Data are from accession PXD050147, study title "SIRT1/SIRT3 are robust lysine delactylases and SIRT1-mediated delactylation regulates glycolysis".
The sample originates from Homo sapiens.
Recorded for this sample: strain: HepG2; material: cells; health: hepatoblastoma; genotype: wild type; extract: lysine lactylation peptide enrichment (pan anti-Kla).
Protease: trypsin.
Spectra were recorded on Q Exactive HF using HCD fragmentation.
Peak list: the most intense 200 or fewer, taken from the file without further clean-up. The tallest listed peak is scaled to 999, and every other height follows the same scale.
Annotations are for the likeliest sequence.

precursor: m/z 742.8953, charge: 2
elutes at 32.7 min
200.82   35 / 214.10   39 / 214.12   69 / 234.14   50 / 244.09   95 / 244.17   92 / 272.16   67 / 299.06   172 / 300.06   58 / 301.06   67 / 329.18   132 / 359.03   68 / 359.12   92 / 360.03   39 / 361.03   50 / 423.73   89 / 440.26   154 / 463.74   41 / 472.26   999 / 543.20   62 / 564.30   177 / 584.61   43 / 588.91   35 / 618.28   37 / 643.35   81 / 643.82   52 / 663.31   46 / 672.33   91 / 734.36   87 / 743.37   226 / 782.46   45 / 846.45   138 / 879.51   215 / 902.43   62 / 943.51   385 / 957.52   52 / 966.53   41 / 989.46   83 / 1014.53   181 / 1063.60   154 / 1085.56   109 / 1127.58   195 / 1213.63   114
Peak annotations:
y7: 643.35
y11: 957.52
y12: 1014.53
y13: 1085.56
b2: 272.16
b3: 329.18
b15: 1213.63
a2: 244.17
Peptide: K(+72.02)AGAAGGASVGGSGLPR [uncertain]
Precursor neutral mass: 1483.776 Da